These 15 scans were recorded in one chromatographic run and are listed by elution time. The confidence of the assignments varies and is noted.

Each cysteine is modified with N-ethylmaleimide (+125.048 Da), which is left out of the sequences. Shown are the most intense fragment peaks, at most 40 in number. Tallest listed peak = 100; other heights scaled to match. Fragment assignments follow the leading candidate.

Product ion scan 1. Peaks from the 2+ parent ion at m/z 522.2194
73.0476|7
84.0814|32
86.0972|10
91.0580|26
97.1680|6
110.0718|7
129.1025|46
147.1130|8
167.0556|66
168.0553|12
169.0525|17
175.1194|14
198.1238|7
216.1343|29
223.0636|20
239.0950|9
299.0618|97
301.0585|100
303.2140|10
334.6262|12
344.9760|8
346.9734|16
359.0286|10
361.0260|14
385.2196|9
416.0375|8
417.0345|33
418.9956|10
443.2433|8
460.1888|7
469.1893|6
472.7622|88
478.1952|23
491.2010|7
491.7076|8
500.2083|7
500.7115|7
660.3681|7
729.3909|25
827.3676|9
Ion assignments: none
Ranking: no confident match
Neutral mass: 1042.424 Da

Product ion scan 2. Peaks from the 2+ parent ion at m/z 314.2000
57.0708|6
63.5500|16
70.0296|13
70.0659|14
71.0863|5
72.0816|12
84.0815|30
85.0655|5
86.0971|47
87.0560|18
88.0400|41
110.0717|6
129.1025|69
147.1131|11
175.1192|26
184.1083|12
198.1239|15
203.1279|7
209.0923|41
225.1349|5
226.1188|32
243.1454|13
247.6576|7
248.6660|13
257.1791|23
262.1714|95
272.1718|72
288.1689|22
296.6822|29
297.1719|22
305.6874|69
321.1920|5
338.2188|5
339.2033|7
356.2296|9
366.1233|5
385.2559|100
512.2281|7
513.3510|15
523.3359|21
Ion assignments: none
Ranking: unidentified
Neutral mass: 626.385 Da

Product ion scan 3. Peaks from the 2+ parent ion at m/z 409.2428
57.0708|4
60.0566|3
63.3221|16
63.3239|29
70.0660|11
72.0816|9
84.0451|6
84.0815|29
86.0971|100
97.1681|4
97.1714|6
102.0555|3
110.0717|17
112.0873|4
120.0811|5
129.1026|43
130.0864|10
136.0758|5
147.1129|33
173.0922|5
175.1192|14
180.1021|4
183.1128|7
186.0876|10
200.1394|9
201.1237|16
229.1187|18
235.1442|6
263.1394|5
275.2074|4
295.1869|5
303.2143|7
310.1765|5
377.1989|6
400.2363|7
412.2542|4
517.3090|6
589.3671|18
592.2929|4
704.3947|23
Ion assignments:
| m/z | ion |
|---|---|
| 147.1129 | y1 |
| 275.2074 | y2 |
| 589.3671 | y5 |
| 295.1869 | y5^2+ |
| 704.3947 | y6 |
| 229.1187 | b2 |
| 129.1026 | y1-H2O |
| 130.0864 | y1-NH3 |
| 201.1237 | a2 |
| 400.2363 | prec-H2O^2+ |
| 84.0815 | Imm-K-NH3 |
| 86.0971 | Imm-L/I |
Ranking:
  LDSNLKK, low
Neutral mass: 816.471 Da

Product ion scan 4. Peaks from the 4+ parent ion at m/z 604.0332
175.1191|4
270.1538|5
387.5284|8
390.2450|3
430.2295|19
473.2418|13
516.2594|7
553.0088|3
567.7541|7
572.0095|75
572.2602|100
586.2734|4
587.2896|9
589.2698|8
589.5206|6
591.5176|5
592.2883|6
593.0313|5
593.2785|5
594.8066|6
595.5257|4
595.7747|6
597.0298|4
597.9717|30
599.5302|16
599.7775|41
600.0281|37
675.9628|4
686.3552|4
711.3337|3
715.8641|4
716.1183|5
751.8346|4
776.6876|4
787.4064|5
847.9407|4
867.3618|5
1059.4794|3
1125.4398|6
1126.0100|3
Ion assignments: none
Ranking: unidentified
Neutral mass: 2412.104 Da

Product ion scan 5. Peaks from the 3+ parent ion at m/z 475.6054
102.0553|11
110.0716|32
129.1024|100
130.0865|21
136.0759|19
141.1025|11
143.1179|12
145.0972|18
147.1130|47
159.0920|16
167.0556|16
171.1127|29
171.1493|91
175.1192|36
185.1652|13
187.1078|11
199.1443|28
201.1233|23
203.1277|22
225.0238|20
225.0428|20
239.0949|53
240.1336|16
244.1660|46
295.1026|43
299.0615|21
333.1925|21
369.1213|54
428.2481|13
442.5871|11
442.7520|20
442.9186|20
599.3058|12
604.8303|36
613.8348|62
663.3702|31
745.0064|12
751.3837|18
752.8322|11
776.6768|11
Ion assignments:
| m/z | ion |
|---|---|
| 147.1130 | y1 |
| 244.1660 | y2 |
| 187.1078 | y3^2+ |
| 599.3058 | y5 |
| 428.2481 | y7^2+ |
| 613.8348 | y10^2+ |
| 663.3702 | y11^2+ |
| 199.1443 | b2 |
| 129.1024 | y1-H2O |
| 130.0865 | y1-NH3 |
| 604.8303 | y10-H2O^2+ |
| 171.1493 | a2 |
| 102.0553 | Imm-E |
Ranking:
  VVELEKKPEEPK, high
Chemical formula: C64H109N15O21 | Bond coverage: 7 of 11 | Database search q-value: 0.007 | Source protein: Muscle-specific protein 300 kDa, isoform G (Msp300, M9MRJ4) | Neutral mass: 1423.794 Da

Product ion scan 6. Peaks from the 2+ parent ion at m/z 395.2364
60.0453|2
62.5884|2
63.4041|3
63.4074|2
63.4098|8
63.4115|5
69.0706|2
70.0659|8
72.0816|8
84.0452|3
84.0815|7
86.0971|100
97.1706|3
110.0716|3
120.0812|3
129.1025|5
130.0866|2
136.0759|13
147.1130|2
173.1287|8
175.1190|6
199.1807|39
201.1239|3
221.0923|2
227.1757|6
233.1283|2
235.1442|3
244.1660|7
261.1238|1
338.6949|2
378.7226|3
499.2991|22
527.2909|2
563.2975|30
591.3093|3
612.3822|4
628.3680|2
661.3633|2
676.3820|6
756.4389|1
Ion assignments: none
Ranking: unknown
Neutral mass: 788.458 Da

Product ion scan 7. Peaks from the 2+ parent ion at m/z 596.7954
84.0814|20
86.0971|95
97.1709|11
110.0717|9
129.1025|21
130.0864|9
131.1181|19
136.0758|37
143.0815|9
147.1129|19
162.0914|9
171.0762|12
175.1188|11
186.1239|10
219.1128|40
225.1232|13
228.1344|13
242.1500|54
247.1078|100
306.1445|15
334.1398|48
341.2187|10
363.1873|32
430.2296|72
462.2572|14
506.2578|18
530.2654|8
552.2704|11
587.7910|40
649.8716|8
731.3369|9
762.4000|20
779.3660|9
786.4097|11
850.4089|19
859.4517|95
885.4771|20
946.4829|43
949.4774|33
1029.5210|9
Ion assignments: none
Ranking: no peptide assigned
Neutral mass: 1191.576 Da

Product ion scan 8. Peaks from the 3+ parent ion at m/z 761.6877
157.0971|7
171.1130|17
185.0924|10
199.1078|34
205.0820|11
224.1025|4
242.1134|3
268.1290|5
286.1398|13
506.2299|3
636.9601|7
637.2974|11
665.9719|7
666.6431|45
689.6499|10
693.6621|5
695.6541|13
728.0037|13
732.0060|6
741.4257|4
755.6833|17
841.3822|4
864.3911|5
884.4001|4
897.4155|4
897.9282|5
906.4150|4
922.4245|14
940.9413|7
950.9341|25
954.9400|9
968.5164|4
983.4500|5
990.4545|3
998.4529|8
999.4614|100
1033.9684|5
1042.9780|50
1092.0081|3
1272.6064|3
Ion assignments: none
Ranking: no reliable match
Neutral mass: 2282.041 Da

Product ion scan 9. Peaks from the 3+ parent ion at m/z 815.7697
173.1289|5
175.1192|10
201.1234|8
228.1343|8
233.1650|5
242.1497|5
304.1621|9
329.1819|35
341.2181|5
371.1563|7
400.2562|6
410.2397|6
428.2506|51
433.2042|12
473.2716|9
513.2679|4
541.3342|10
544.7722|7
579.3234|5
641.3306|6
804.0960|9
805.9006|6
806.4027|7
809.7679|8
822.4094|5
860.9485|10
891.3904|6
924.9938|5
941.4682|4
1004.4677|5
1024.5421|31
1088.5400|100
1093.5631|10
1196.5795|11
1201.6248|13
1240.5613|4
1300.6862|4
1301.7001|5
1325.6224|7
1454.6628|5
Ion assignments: none
Ranking: unknown
Neutral mass: 2444.287 Da
Seems to contain ions of: SLQVIPLADEM[+15.9949]LQR/2 at m/z 814.94, with y1 175.1192, b2 201.1234, b3 329.1819, b4 428.2506, b5 541.3342, y9 1088.5400, y10 1201.6248, y11 1300.6862

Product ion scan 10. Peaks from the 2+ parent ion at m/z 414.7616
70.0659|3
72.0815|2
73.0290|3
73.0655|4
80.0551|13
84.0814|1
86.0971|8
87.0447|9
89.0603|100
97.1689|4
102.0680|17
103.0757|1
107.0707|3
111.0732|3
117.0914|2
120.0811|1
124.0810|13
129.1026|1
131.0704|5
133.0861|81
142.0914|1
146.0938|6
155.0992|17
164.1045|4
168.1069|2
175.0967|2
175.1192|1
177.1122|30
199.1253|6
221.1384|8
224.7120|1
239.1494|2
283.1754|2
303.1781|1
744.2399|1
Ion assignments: none
Ranking: unknown
Neutral mass: 827.509 Da

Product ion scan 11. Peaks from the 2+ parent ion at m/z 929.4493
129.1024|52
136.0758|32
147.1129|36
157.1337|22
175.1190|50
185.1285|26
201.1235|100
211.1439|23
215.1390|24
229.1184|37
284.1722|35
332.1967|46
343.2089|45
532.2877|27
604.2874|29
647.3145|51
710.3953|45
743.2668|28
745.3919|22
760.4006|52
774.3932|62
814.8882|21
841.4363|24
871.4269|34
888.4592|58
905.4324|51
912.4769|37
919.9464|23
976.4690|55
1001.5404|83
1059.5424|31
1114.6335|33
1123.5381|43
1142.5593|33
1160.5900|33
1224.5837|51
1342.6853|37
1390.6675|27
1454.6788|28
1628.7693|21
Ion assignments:
| m/z | ion |
|---|---|
| 147.1129 | y1 |
| 284.1722 | y2 |
| 532.2877 | y4 |
| 647.3145 | y5 |
| 760.4006 | y6 |
| 888.4592 | y7 |
| 1001.5404 | y8 |
| 1114.6335 | y9 |
| 1342.6853 | y10 |
| 1628.7693 | y13 |
| 814.8882 | y13^2+ |
| 871.4269 | y14^2+ |
| 229.1184 | b2 |
| 743.2668 | b6 |
| 129.1024 | y1-H2O |
| 201.1235 | a2 |
| 919.9464 | prec-H2O^2+ |
Ranking:
  DIDGNCLLQIDTFHK selected as M+1, high
Chemical formula: C81H125N21O27S | Bond coverage: 11 of 14 | Neutral mass: 1856.884 Da (M+1 peak)

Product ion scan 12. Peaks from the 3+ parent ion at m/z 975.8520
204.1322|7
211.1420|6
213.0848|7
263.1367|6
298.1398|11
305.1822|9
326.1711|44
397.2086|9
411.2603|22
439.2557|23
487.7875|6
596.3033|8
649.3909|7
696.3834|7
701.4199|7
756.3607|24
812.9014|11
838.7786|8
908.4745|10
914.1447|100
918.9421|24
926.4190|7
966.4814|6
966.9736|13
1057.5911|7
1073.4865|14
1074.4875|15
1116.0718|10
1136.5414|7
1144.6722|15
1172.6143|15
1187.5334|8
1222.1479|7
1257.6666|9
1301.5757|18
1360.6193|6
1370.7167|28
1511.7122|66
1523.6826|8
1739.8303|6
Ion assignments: none
Ranking: none found
Neutral mass: 2924.534 Da

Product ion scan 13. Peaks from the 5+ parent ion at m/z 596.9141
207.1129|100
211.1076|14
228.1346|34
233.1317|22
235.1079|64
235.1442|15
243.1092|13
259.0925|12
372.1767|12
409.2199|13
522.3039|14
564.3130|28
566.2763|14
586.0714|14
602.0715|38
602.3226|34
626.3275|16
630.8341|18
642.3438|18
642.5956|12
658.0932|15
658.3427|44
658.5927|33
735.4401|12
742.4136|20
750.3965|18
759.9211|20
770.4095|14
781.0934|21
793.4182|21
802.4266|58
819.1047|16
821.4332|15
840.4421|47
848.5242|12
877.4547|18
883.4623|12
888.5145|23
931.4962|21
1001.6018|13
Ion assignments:
| m/z | ion |
|---|---|
| 888.5145 | y7 |
| 1001.6018 | y8 |
| 802.4266 | y19^3+ |
| 840.4421 | y20^3+ |
| 235.1079 | b2 |
| 207.1129 | a2 |
Ranking:
  AYVQNPYFNRSELHM[+15.9949]LLTIIREEK, low
Neutral mass: 2979.534 Da

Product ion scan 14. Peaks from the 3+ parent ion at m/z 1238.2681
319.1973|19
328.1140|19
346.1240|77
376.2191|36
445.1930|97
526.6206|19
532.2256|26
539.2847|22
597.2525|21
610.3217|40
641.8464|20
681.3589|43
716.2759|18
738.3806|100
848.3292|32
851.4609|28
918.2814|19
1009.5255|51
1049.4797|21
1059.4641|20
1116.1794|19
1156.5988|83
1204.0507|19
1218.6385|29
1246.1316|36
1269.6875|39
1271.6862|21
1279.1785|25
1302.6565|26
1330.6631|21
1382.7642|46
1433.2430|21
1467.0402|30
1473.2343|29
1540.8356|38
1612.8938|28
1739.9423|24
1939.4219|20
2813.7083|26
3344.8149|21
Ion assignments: none
Ranking: no reliable match
Neutral mass: 3711.782 Da

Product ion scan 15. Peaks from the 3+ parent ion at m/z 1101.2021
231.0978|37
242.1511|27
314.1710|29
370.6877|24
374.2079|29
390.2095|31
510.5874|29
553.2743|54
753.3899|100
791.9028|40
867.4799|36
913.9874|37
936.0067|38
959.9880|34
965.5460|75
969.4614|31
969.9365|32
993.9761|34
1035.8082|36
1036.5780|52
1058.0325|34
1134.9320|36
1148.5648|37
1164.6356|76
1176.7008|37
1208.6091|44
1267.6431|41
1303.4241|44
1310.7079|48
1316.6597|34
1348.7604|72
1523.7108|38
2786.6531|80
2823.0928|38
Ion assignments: none
Ranking: no confident match
Neutral mass: 3300.584 Da

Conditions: The sample was sourced from Drosophila melanogaster. The sample: strain: S2R+; material: cells; genotype: control knockdown (lacZ dsRNA). Digestion of the proteins employed trypsin. Instrument = Q Exactive Plus; fragmentation = HCD.